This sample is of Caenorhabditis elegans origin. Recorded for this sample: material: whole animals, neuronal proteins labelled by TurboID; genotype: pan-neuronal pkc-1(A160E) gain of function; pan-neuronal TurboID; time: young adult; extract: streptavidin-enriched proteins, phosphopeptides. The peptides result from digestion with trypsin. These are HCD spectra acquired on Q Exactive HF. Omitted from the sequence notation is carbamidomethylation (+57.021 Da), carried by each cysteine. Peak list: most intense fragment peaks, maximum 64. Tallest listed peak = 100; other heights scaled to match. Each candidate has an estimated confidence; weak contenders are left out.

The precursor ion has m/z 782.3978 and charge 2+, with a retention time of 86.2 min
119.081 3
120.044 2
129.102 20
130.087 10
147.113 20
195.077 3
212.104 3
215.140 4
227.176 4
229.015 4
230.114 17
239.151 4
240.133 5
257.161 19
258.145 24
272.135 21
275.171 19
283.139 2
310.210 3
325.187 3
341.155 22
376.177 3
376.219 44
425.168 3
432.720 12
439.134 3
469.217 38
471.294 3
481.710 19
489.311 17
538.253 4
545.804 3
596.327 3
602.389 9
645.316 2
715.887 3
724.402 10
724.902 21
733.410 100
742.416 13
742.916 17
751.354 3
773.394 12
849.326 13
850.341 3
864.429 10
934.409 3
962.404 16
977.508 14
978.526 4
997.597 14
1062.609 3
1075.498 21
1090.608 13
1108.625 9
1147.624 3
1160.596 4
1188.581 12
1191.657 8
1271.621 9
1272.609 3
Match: RDS[+79.9663]QPANILLTQK (prob. 99%)
Modifications: phosphorylation on S3; Molecular formula: C63H111N20O24P; Precursor mass error: -0.5 ppm; Share of listed intensity explained: 85%; Bonds covered: 9 of 12; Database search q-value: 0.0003; Precursor neutral mass: 1562.781 Da
Annotated peaks: prec-H3PO4 2+ = 733.410; y3 = 376.219; b4-H3PO4 = 469.217; y2-NH3 = 258.145; b3-H3PO4 = 341.155; b9 = 1075.498; b2 = 272.135; y1-H2O = 129.102; y1 = 147.113; y2 = 275.171; y2-H2O = 257.161; b8 2+ = 481.710; internal TQ = 230.114; y4 = 489.311; b8 = 962.404; b9-H3PO4 = 977.508; y9 = 997.597; b10-H3PO4 = 1090.608; b7 = 849.326; b10 = 1188.581; b8-H3PO4 2+ = 432.720; prec-H2O 2+ = 773.394; b8-H3PO4 = 864.429; y1-NH3 = 130.087; y10-NH3 = 1108.625; y5 = 602.389; b11-H2O = 1271.621; b11-H3PO4 = 1191.657; b9 2+ = 538.253; internal IL = 227.176; internal LT = 215.140; b7-H3PO4 2+ = 376.177; y4-H2O = 471.294; a8 = 934.409; b11-H3PO4 2+ = 596.327; b7 2+ = 425.168; b11-NH3 = 1272.609; b7-H3PO4 = 751.354; b3 = 439.134; b10-H3PO4 2+ = 545.804; internal TQ-H2O = 212.104; b11 2+ = 645.316; internal PAN = 283.139